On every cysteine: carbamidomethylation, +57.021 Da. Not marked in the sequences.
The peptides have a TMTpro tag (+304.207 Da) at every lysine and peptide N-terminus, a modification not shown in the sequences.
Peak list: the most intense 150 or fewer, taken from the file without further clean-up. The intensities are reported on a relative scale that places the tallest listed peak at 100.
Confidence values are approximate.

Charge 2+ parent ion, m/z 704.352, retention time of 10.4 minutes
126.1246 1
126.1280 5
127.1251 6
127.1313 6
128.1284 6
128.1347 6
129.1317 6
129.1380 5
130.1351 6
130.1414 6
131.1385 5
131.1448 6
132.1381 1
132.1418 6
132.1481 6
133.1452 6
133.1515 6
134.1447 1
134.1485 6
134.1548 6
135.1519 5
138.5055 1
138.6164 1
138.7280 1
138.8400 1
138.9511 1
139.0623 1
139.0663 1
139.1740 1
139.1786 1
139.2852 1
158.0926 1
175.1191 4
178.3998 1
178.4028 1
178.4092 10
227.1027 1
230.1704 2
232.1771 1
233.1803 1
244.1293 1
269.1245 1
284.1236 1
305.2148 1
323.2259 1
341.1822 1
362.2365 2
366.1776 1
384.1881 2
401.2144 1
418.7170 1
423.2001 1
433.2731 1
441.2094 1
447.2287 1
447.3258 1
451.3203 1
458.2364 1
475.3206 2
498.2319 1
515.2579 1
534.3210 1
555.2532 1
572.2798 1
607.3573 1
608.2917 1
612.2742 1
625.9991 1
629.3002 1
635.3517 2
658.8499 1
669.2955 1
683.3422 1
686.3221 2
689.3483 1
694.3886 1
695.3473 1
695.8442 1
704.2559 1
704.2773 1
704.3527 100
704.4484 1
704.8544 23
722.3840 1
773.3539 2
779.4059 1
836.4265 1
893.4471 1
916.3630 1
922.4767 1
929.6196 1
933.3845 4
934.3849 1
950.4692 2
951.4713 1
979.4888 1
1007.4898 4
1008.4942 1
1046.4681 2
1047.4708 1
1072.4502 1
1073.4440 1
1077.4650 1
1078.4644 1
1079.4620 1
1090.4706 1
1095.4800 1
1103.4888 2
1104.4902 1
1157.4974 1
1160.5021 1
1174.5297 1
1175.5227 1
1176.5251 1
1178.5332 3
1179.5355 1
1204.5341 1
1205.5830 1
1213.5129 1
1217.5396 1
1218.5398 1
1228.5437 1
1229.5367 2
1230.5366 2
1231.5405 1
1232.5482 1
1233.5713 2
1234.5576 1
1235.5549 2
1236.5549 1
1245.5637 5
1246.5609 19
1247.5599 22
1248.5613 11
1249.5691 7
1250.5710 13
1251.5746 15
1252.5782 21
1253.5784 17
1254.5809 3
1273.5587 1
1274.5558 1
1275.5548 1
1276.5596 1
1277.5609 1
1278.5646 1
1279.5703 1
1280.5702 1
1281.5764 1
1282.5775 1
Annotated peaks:
tag reporter 126.12
tag reporter 126.13
tag reporter 127.13
tag reporter 127.13
tag reporter 128.13
tag reporter 128.13
tag reporter 129.13
tag reporter 129.14
tag reporter 130.14
tag reporter 130.14
tag reporter 131.14
tag reporter 131.14
tag reporter 132.14
tag reporter 132.14
tag reporter 132.15
tag reporter 133.15
tag reporter 133.15
tag reporter 134.14
tag reporter 134.15
tag reporter 134.15
tag reporter 135.15
y1-17 158.09
y1 175.12
int(GGGP) 269.12
int(GPE) 284.12
tag ion 305.21
b1 362.24
y3-17 384.19
y3 401.21
y4-17 441.21
a2 447.33
y4 458.24
b2 475.32
y5-17 498.23
y5 515.26
y6-17 555.25
y6 572.28
a3 607.36
y7-17 612.27
y7 629.30
b3 635.35
y8-17 669.30
y8 686.32
a4 694.39
parent-18(2+) 695.35
parent-18(2+) iso1 695.84
parent(2+) 704.35
parent(2+) iso1 704.85
b4 722.38
y9 773.35
b5 779.41
b6 836.43
b7 893.45
y10-17 916.36
a8 922.48
y10 933.38
y10 iso1 934.38
b8 950.47
b8 iso1 951.47
b9 1007.49
b9 iso1 1008.49
y11 1046.47
y11 iso1 1047.47
Sequence: GICSGGGGGPER [high, 99%]
Modified residues: only the fixed ones
Monoisotopic mass: 1406.6897 Da
Bond coverage: 10 of 11
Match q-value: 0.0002
Taxon: Homo sapiens
Precursor neutral mass: 1406.689 Da

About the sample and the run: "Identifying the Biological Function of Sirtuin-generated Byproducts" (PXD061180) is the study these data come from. Sample origin: Homo sapiens. The sample: strain: HCT116; material: cell lysate; extract: soluble fraction after 48-58 °C heat gradient; multiplexed treatments: water control, O-acetyl-ADP-ribose, ADP-ribose, nicotinamide, NAD, AMP (1 mM each). Digestion of the proteins employed trypsin. Mass spectrometer: Orbitrap Fusion Lumos. Fragmentation method: HCD.